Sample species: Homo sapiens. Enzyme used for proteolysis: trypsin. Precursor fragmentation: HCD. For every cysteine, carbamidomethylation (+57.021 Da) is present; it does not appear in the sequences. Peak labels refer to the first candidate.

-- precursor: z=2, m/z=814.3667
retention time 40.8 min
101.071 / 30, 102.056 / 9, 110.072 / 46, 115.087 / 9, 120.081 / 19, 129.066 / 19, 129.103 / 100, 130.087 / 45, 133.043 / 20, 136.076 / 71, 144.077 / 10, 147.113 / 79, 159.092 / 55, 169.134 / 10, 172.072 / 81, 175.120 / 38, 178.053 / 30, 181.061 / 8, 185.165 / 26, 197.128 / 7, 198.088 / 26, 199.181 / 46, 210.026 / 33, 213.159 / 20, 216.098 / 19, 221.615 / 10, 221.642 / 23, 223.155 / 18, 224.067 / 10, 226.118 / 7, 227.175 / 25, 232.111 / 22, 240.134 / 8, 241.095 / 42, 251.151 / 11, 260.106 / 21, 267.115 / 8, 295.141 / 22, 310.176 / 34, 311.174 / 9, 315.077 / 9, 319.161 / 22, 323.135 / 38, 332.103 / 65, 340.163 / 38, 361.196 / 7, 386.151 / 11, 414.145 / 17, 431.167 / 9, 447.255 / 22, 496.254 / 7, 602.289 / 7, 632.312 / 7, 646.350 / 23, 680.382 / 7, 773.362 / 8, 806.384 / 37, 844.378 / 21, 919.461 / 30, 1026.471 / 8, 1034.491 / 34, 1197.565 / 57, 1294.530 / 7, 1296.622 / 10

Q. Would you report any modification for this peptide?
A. Yes, this peptide has carbamylation on the N-terminus.

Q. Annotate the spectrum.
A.
y1 +K 147.113
y3 +GD 319.161
y4 +K 447.255
y6 +AQ 646.350
y7 +C 806.384
y8 +L 919.461
y9 +D 1034.491
y10 +Y 1197.565
y11 +V 1296.622
b1 +[+43.0058]-Q 172.072
b2 +C 332.103
b3 +V 431.167
y1-H2O 129.103
y1-NH3 130.087
b2-NH3 315.077
b3-NH3 414.145
a1 144.077
Q immonium 101.071
C(cam) immonium 133.043
Y immonium 136.076

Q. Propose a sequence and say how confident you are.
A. [+43.0058]-QCVYDLCAQKGDK (99%)

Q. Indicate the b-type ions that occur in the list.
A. b1, b2 and b3.

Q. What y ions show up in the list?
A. y1, y3, y4, y6, y7, y8, y9, y10 and y11.

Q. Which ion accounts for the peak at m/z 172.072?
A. m/z 172.072 is identified as b1, representing the first residue (Q), charge 1+.